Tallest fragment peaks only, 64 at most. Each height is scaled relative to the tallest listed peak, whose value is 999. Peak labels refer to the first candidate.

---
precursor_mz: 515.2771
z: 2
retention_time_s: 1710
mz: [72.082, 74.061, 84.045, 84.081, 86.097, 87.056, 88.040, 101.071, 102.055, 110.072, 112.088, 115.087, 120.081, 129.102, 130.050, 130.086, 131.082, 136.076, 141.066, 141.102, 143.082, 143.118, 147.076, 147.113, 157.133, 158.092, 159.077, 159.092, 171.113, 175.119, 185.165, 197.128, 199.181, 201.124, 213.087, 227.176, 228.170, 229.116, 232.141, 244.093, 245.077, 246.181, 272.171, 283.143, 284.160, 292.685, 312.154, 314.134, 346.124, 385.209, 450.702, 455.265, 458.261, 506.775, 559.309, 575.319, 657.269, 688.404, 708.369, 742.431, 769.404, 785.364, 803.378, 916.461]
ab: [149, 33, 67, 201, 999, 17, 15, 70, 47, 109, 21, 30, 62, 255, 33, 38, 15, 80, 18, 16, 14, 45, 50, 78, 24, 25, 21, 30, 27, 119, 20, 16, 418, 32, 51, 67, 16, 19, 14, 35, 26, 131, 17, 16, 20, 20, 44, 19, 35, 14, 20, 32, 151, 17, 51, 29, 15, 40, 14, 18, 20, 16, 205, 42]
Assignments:
imm. V: 72.08
imm. T: 74.06
imm. E-H2O: 84.05
imm. K-NH3: 84.08
imm. L/I: 86.10
imm. D: 88.04
imm. E: 102.06
y1-H2O: 129.10
y1-NH3: 130.09
y1: 147.11
a2: 199.18
int(ID-CO): 201.12
int(PD): 213.09
b2: 227.18
y2-H2O: 228.17
int(ID): 229.12
int(DE): 245.08
y2: 246.18
int(PDV): 312.15
int(TPD): 314.13
int(DET): 346.12
y4: 458.26
y5: 559.31
y7-H2O: 785.36
y7: 803.38
y8: 916.46
Proposed peptides:
* IIDETPDVK [0.99]
Modified residues: none | Error: +0.6 ppm | Intensity explained: 73% | Neutral mass: 1028.540 Da | Order not fixed by the main ion series: D3-E4, P6-D7

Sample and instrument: The material is from Moorella thermoacetica ATCC 39073. Recorded for this sample: strain: ATCC 39073; material: spores; treatment: sporulation at 55 °C; medium: meat liver agar; extract: total spore protein extract. enzyme=trypsin. Acquisition details: instrument Exactive Plus, fragmentation HCD.